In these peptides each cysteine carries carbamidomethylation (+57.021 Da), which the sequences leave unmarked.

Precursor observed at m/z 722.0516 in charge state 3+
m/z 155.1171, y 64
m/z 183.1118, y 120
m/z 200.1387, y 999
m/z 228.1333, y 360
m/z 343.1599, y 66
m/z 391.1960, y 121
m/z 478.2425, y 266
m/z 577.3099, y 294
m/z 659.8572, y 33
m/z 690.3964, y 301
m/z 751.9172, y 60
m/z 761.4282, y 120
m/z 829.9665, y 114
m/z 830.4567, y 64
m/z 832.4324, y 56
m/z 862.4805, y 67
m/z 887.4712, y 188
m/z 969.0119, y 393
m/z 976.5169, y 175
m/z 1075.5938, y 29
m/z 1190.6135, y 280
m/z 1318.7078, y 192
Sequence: NLYDGVAIKDVNTALVMTAR
Estimated confidence: 50%
Not ruled out: NLYDGVALKDVNTALVMTAR (50%)
Neutral mass: 2163.133 Da
Peak identities under the best match:
y4: 478.2425
y5: 577.3099
y6: 690.3964
y7: 761.4282
y8: 862.4805
y9: 976.5169
y10: 1075.5938
y11: 1190.6135
y12: 1318.7078
y12^2+: 659.8572
y14^2+: 751.9172
y16^2+: 829.9665
y17^2+: 887.4712
y18^2+: 969.0119
b2: 228.1333
b3: 391.1960
a2: 200.1387
internal DGVA: 343.1599

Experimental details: Sample organism: Pseudomonas putida KT2440. Experimental condition: strain: PaW85 (KT2440 isogenic); material: whole cells; genotype: rluA deletion; medium: M9 glucose + casamino acids; time: mid-log phase. The peptides result from digestion with trypsin. Recorded on LTQ Orbitrap XL.